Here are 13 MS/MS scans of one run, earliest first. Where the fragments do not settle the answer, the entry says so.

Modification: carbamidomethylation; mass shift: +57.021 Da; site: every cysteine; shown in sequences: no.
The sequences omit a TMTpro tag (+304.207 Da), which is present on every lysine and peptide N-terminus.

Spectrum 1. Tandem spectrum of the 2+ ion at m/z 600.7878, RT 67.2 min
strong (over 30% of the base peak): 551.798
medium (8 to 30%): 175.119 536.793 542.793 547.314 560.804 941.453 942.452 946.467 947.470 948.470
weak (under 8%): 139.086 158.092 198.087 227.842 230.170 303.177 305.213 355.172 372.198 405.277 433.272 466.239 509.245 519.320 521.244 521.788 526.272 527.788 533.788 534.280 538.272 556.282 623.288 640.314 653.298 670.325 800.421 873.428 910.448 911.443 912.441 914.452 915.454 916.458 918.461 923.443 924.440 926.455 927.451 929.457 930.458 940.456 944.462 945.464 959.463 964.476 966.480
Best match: QNPSS(+79.97)GAR (prob. 85%); or QNPS(+79.97)SGAR (prob. 15%)
The doubt is over which residue is modified.
Order not shown by the fragments: P3-S5, G6-A7
Assignments, assuming the first:
y1: 175.119
y3: 303.177
b1: 433.272
b2: 547.314
y1-NH3: 158.092
y4-H3PO4: 372.198
y6-H3PO4: 556.282
y7-H3PO4: 670.325
b5-H3PO4: 800.421
a1: 405.277
a2: 519.320
parent-H3PO4++: 551.798
tag ion: 305.213

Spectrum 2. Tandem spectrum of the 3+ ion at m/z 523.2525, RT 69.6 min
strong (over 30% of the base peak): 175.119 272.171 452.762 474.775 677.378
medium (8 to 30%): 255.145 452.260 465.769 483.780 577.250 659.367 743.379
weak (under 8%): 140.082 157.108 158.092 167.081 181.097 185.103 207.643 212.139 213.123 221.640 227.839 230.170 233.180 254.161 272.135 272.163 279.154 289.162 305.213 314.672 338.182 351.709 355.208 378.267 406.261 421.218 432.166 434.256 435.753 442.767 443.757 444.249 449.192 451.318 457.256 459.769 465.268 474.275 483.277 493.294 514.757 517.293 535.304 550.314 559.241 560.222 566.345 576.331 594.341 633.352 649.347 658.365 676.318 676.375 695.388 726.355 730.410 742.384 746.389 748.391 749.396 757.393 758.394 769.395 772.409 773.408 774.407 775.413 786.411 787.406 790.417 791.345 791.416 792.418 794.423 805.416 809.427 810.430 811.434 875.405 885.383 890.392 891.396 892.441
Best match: ETNQDVQCNR (prob. 90%)
Order not shown by the fragments: none
Assignments:
y1: 175.119
y2: 289.162
y3: 449.192
y4: 577.250
y5: 676.318
y6: 791.345
b1: 434.256
b2: 535.304
b3: 649.347
y1-H2O: 157.108
y1-NH3: 158.092
y2-NH3: 272.135
y3-NH3: 432.166
y4-NH3: 560.222
y9-NH3++: 559.241
b2-H2O: 517.293
b5-NH3: 875.405
a1: 406.261
tag ion: 305.213

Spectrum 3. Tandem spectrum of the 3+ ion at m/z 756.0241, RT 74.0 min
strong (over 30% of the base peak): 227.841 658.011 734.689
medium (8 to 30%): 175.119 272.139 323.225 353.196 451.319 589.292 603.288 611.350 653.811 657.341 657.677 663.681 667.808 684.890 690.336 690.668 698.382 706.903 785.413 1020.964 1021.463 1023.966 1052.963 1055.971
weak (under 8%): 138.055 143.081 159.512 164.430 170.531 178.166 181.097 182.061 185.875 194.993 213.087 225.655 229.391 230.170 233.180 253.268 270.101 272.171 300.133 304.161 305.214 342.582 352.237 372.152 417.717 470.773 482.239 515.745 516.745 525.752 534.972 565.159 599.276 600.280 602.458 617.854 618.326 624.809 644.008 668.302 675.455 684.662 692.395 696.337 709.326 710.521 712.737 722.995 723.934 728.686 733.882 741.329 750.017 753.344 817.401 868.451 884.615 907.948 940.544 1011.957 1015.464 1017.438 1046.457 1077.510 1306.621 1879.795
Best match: ERDEENQEM(+15.99)SSCK (prob. 90%)
Order not shown by the fragments: E1-D3
Assignments:
y1: 451.319
y2: 611.350
y3: 698.382
y4: 785.413
b3++: 353.196
b4++: 417.717
b5++: 482.239
b6: 1077.510
b7++: 603.288
b8++: 667.808
b9++: 741.329
y5-CH4SO: 868.451
b4-NH3: 817.401
parent-CH4SO+++: 734.689
parent-H2O+++: 750.017
tag ion: 305.214

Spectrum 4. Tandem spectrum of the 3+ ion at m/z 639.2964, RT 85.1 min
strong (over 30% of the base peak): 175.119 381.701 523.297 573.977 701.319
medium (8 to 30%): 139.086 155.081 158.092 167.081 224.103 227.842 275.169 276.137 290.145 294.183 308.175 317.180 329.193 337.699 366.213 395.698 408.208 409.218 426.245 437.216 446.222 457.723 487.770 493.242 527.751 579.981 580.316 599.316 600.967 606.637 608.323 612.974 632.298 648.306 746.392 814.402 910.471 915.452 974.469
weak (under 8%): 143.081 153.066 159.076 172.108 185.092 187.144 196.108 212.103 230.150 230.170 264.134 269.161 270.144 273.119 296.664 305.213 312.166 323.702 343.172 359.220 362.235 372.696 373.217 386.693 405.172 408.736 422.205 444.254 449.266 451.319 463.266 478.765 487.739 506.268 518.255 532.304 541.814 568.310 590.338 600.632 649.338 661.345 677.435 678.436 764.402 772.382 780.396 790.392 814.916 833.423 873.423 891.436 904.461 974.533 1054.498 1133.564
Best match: RGS(+79.97)SAAASPGS(+79.97)PPPGR (prob. 95%)
Order not shown by the fragments: R1-S3, S4-A5, S8-S11, P14-G15
Assignments:
y1: 175.119
y3: 329.193
y4: 426.245
y5: 523.297
b3++: 343.172
b5++: 422.205
b6++: 457.723
b7++: 493.242
y1-NH3: 158.092
y3-NH3: 312.166
y4-NH3: 409.218
y5-NH3: 506.268
y6-H3PO4++: 296.664
y7-H3PO4: 649.338
y8-H3PO4: 746.392
y9-H3PO4: 833.423
y10-H3PO4: 904.461
y13-H3PO4: 1133.564
b3-H3PO4++: 294.183
b4-H3PO4++: 337.699
b5-H3PO4++: 373.217
b6-H3PO4++: 408.736
b7-H3PO4++: 444.254
b8-H3PO4: 974.533
b8-H2O: 1054.498
b8-H3PO4++: 487.770
b8-H2O++: 527.751
b11-H3PO4++: 648.306
parent-H3PO4+++: 606.637
tag ion: 305.213

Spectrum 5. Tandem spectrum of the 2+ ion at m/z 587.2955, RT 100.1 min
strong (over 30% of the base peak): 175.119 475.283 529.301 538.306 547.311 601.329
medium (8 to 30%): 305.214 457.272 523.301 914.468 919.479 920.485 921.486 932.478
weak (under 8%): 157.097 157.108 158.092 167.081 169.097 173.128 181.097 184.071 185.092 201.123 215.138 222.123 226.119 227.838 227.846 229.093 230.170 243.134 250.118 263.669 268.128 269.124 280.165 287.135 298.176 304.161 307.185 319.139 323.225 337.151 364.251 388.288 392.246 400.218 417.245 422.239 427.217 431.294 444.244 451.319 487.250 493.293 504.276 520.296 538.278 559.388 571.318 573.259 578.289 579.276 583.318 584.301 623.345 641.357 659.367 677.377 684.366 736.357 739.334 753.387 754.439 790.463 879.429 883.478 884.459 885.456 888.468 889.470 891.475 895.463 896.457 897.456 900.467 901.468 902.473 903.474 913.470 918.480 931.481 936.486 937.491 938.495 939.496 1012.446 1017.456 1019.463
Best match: ST(+79.97)PSLER (prob. 99%)
Order not shown by the fragments: none
Assignments:
y1: 175.119
y2: 304.161
y3: 417.245
y4: 504.276
y5: 601.329
b1: 392.246
b2: 573.259
y1-H2O: 157.108
y1-NH3: 158.092
y2-NH3: 287.135
y3-NH3: 400.218
y4-NH3: 487.250
y5-H2O: 583.318
y5-NH3: 584.301
y6-H3PO4: 684.366
b2-H3PO4: 475.283
b4-H3PO4: 659.367
b4-H2O: 739.334
a1: 364.251
parent-H3PO4++: 538.306
parent-H2O++: 578.289
int PS-CO: 157.097
int PS-H2O: 167.081
int SL-CO: 173.128
int PS: 185.092
int SL: 201.123
int LE-CO: 215.138
int LE: 243.134
int PSL-H2O: 280.165
int PSL: 298.176
int PSLE: 427.217
tag ion: 305.214

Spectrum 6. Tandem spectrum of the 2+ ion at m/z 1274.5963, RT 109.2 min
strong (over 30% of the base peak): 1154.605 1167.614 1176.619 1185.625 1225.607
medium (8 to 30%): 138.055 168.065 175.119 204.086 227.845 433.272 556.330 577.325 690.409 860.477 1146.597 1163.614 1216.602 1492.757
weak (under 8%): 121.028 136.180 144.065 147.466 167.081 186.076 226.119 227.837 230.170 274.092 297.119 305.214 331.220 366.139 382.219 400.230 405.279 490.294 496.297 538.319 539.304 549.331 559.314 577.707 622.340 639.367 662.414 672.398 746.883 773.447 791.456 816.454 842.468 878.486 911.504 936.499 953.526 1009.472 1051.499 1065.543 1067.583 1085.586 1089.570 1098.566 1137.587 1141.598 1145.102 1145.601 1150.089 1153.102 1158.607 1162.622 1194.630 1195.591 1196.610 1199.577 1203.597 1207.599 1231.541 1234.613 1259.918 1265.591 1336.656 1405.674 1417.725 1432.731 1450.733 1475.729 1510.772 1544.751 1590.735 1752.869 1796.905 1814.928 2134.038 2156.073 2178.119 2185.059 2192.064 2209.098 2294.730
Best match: QGSITS(+79.97)PQANEQSVT(+79.97)PQRR (prob. 95%)
Order not shown by the fragments: P7-E11, Q12-T15, P16-Q17
Assignments:
y1: 175.119
y2: 331.220
y4: 556.330
y8: 1051.499
y13: 1590.735
b1: 433.272
b2: 490.294
b3: 577.325
b4: 690.409
b5: 791.456
y4-H2O: 538.319
y4-NH3: 539.304
y5-H3PO4: 639.367
y8-H3PO4: 953.526
y10-H3PO4: 1196.610
y13-H3PO4: 1492.757
y13-H3PO4++: 746.883
y18-H3PO4++: 1009.472
b3-H2O: 559.314
b4-H2O: 672.398
b5-H2O: 773.447
b6-H3PO4: 860.477
b8-H3PO4: 1085.586
a1: 405.279
a3: 549.331
a4: 662.414
parent-H3PO4++: 1225.607
parent-H2O++: 1265.591
int PQR: 382.219
tag ion: 305.214

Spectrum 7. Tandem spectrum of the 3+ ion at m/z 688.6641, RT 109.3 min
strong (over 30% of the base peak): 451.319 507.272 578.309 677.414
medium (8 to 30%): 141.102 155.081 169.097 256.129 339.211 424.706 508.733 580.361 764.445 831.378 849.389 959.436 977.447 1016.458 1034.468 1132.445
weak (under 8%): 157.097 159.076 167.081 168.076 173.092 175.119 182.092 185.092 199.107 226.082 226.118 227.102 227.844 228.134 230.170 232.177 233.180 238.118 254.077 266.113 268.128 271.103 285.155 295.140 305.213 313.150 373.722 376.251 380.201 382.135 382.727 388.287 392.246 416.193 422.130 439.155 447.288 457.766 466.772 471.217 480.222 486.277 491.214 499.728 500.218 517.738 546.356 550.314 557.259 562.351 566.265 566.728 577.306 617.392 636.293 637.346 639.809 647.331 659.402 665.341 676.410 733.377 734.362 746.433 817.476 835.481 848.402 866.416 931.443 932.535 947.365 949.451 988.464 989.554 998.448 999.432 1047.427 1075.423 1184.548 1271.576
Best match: SDASS(+79.97)DQGPASPEK (prob. 98%)
Order not shown by the fragments: S5-D6
Assignments:
y1: 451.319
y2: 580.361
y3: 677.414
y3++: 339.211
y4: 764.445
y4++: 382.727
y5: 835.481
y6: 932.535
y6++: 466.772
y7: 989.554
b1: 392.246
b2: 507.272
b3: 578.309
b4: 665.341
b6: 947.365
b7: 1075.423
b8: 1132.445
y2-H2O: 562.351
y3-H2O: 659.402
y4-H2O: 746.433
y4-H2O++: 373.722
y5-H2O: 817.476
y6-H2O++: 457.766
y7-H2O++: 486.277
b4-H2O: 647.331
b5-H3PO4: 734.362
b6-H3PO4: 849.389
b7-H3PO4: 977.447
b8-H3PO4: 1034.468
a3: 550.314
a4: 637.346
a7: 1047.427
int PA-CO: 141.102
int GP: 155.081
int SP-CO: 157.097
int AS: 159.076
int SP-H2O: 167.081
int PA: 169.097
int SP: 185.092
int PE-CO: 199.107
int GPA: 226.118
int PE: 227.102
int PAS-H2O: 238.118
int PAS: 256.129
int GPAS: 313.150
tag ion: 305.213

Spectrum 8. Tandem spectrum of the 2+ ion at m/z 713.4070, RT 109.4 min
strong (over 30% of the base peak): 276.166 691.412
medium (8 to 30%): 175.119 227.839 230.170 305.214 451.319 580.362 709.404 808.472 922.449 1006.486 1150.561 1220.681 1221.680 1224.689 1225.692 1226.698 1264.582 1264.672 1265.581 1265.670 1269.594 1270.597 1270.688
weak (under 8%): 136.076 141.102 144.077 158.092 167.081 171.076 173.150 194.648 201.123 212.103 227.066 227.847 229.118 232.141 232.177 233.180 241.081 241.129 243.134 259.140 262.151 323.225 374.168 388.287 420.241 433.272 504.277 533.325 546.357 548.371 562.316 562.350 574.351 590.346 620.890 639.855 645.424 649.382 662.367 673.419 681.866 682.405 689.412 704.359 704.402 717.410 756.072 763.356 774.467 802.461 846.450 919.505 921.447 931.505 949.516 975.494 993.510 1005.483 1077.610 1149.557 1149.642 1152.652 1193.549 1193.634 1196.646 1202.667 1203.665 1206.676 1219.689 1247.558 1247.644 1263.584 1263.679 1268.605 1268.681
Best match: EPSVEEK (prob. 90%)
Order not shown by the fragments: E1-S3
Assignments:
y1: 451.319
y2: 580.362
y3: 709.404
y4: 808.472
b4: 717.410
b5: 846.450
b6: 975.494
y2-H2O: 562.350
a3: 590.346
a4: 689.412
parent-H2O++: 704.402
tag ion: 305.214
Likely co-fragmented peptide: DLEGSDIDTR, charge 2, m/z 712.86; its peaks: y1 175.119, y2 276.166, y4 504.277, b2 533.325, b3 662.367, y7 763.356, b6 921.447, y9 1005.483, b8 1149.557

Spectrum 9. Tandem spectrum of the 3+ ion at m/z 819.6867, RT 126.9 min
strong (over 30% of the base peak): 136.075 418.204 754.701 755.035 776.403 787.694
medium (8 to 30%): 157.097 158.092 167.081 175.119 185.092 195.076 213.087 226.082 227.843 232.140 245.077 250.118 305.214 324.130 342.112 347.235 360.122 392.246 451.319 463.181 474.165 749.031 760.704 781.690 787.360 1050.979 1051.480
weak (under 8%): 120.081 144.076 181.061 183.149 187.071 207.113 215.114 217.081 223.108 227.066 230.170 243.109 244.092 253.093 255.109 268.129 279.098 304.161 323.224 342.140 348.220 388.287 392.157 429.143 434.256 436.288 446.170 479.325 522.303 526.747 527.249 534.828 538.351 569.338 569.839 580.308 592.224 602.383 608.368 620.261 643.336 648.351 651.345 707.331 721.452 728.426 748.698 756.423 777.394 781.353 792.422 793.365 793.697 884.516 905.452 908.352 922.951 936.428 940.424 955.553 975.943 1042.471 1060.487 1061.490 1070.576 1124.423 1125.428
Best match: SPLLRQS(+79.97)S(+79.97)SEQCSDGEGR (prob. 70%); or SPLLRQS(+79.97)SS(+79.97)EQCSDGEGR (prob. 15%)
The doubt is over which residue is modified.
Assignments, assuming the first:
y1: 175.119
y2: 232.140
y4: 418.204
y6: 620.261
y8: 908.352
y10: 1124.423
b1: 392.246
b3: 602.383
b5++: 436.288
y1-NH3: 158.092
y2-NH3: 215.114
y8-NH3++: 446.170
b7-H3PO4++: 534.828
tag ion: 305.214
y10 isotope: 1125.428

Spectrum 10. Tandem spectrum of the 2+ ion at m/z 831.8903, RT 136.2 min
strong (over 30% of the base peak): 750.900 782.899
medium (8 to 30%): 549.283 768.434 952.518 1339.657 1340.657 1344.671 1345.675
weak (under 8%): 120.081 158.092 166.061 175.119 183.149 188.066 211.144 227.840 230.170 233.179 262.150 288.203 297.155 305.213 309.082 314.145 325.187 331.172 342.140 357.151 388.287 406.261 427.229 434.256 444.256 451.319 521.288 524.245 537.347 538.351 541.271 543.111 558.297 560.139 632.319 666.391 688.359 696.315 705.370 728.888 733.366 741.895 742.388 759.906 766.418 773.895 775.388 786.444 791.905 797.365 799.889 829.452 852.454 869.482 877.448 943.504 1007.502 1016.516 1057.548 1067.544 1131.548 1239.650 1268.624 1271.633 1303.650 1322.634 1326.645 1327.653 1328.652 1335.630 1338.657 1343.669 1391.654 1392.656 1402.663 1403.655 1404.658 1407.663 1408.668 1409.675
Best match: EDM(+15.99)TPLNLS(+79.97)SR (prob. 98%)
Order not shown by the fragments: P5-L6, N7-S9
Assignments:
y1: 175.119
y2: 262.150
b1: 434.256
b2: 549.283
b3: 696.315
b4: 797.365
b6: 1007.502
y1-NH3: 158.092
y3-H3PO4: 331.172
y4-H3PO4: 444.256
y5-H3PO4: 558.297
y7-H3PO4: 768.434
y8-H3PO4: 869.482
y9-H3PO4: 1016.516
y10-H3PO4: 1131.548
b3-CH4SO: 632.319
b4-CH4SO: 733.366
b6-CH4SO: 943.504
b7-CH4SO: 1057.548
b9-H3PO4: 1303.650
a1: 406.261
a2: 521.288
parent-H3PO4++: 782.899
parent-CH4SO++: 799.889
int PLN: 325.187
tag ion: 305.213

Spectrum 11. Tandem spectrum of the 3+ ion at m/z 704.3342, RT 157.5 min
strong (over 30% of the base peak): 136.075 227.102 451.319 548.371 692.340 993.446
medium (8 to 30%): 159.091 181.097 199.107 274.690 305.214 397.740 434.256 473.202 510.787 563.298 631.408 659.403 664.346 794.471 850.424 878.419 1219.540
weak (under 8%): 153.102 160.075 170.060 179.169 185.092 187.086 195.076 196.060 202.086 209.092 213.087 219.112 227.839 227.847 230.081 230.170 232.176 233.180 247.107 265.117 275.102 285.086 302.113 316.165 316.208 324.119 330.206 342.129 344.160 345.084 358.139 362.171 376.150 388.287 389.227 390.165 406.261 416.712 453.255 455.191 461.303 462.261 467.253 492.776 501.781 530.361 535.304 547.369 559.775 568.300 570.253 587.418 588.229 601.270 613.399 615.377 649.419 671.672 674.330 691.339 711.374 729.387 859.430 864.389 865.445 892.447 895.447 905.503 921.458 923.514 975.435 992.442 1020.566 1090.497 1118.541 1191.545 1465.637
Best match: EEEWDPEYT(+79.97)PK (prob. 99%)
Order not shown by the fragments: none
Assignments:
y1: 451.319
y2: 548.371
y2++: 274.690
y3: 729.387
y4: 892.447
y6: 1118.541
y6++: 559.775
b1: 434.256
b2: 563.298
b3: 692.340
b4: 878.419
b5: 993.446
b6: 1090.497
b7: 1219.540
y2-H2O: 530.361
y3-H3PO4: 631.408
y3-H2O: 711.374
y3-H3PO4++: 316.208
y4-H3PO4: 794.471
y4-H3PO4++: 397.740
y5-H3PO4: 923.514
y5-H3PO4++: 462.261
y6-H3PO4: 1020.566
y6-H3PO4++: 510.787
y7-H3PO4++: 568.300
b3-H2O: 674.330
b5-H2O: 975.435
b9-H3PO4: 1465.637
a1: 406.261
a2: 535.304
a3: 664.346
a4: 850.424
a7: 1191.545
parent-H3PO4+++: 671.672
int DP-CO: 185.092
int PE-CO: 199.107
int PE-H2O: 209.092
int DP: 213.087
int PE: 227.102
int WD: 302.113
int DPE-H2O: 324.119
int DPE: 342.129
int YT(+79.97): 345.084
int PEY: 390.165
immonium Y: 136.075
immonium W: 159.091
tag ion: 305.214

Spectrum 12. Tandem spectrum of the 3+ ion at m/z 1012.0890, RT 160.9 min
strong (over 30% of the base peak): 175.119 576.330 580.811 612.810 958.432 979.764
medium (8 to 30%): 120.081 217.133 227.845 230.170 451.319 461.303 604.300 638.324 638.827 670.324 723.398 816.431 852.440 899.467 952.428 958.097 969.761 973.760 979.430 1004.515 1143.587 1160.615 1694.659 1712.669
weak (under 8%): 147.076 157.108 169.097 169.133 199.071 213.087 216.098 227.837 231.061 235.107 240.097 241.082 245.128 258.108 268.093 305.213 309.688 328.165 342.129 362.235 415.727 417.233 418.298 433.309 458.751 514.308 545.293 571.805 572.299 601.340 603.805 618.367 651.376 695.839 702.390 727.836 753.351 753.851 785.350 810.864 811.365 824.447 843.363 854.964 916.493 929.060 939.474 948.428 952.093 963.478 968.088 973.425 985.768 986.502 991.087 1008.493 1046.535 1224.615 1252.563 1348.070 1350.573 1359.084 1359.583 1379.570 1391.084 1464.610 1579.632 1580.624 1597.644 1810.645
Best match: GVDFESS(+79.97)EDDDDDPFM(+15.99)NTSSLRR (prob. 90%); or GVDFES(+79.97)SEDDDDDPFM(+15.99)NTSSLRR (prob. 5%)
The doubt is over which residue is modified.
Order not shown by the fragments: S7-D10, P14-M16, N17-T18, S19-R22
Assignments, assuming the first:
y1: 175.119
y5: 618.367
y5++: 309.688
y7++: 417.233
y10: 1224.615
y10++: 612.810
y11++: 670.324
y12++: 727.836
y13++: 785.350
b1: 362.235
b2: 461.303
b3: 576.330
b4: 723.398
b5: 852.440
b6: 939.474
b13: 1810.645
y1-H2O: 157.108
y4-NH3: 514.308
y5-NH3: 601.340
y6-NH3: 702.390
y7-NH3: 816.431
y8-CH4SO: 916.493
y10-CH4SO: 1160.615
y10-CH4SO++: 580.811
y10-H2O++: 603.805
y10-NH3++: 604.300
y11-CH4SO++: 638.324
y12-CH4SO++: 695.839
y13-CH4SO++: 753.351
b7-H3PO4: 1008.493
b9-H3PO4: 1252.563
b12-H3PO4: 1597.644
b13-H3PO4: 1712.669
a2: 433.309
a5: 824.447
parent-H3PO4+++: 979.430
immonium F: 120.081
tag ion: 305.213
y11-CH4SO++ isotope: 638.827
y13-CH4SO++ isotope: 753.851
parent-H3PO4+++ isotope: 979.764

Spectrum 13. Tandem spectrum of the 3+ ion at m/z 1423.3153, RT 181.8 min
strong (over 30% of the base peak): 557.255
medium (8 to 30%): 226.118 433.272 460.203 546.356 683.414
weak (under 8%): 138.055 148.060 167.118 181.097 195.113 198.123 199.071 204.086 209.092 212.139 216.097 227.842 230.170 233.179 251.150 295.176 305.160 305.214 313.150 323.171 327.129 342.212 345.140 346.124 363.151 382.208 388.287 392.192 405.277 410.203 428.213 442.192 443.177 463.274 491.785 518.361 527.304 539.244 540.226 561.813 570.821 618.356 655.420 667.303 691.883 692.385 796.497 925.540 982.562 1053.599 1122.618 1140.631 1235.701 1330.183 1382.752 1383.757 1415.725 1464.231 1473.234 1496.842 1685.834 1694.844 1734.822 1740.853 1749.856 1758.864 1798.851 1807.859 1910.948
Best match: QLHLEGASLELS(+79.97)DDDTESKTS(+79.97)DVNETQPPQSE (prob. 20%); or QLHLEGASLELSDDDTES(+79.97)KTS(+79.97)DVNETQPPQSE (prob. 15%); or QLHLEGASLELSDDDT(+79.97)ESKTS(+79.97)DVNETQPPQSE (prob. 10%); or QLHLEGASLELS(+79.97)DDDTESKT(+79.97)SDVNETQPPQSE (prob. 10%)
The doubt is over which residue is modified.
Assignments, assuming the first:
y1: 148.060
y3: 363.151
y4: 460.203
y5: 557.255
b1: 433.272
b2: 546.356
b3: 683.414
b3++: 342.212
b4: 796.497
b5: 925.540
b5++: 463.274
b6: 982.562
b6++: 491.785
b7: 1053.599
b7++: 527.304
b8: 1140.631
b8++: 570.821
b10: 1382.752
b10++: 691.883
y3-H2O: 345.140
y3-NH3: 346.124
y4-H2O: 442.192
y4-NH3: 443.177
y5-H2O: 539.244
y5-NH3: 540.226
y6-H2O: 667.303
b8-H2O: 1122.618
b8-H2O++: 561.813
b9-H2O: 1235.701
b9-H2O++: 618.356
b19-H3PO4++: 1330.183
a1: 405.277
a2: 518.361
a3: 655.420
int PP-CO: 167.118
int PP: 195.113
int QP-CO: 198.123
int QS: 216.097
int QP: 226.118
int LH: 251.150
int PQS: 313.150
int QPP: 323.171
int PPQS: 410.203
tag ion: 305.214
b10++ isotope: 692.385
b10 isotope: 1383.757

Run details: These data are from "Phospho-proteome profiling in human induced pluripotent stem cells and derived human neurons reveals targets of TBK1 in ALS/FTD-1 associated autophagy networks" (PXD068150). Sample origin: Homo sapiens. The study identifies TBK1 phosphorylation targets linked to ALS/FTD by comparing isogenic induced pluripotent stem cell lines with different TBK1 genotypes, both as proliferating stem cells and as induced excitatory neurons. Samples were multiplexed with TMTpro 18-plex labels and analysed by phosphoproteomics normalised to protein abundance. The sample: method: TMTpro 18-plex, Orbitrap HCD MS2. The peptides result from digestion with trypsin. The method of fragmentation was HCD.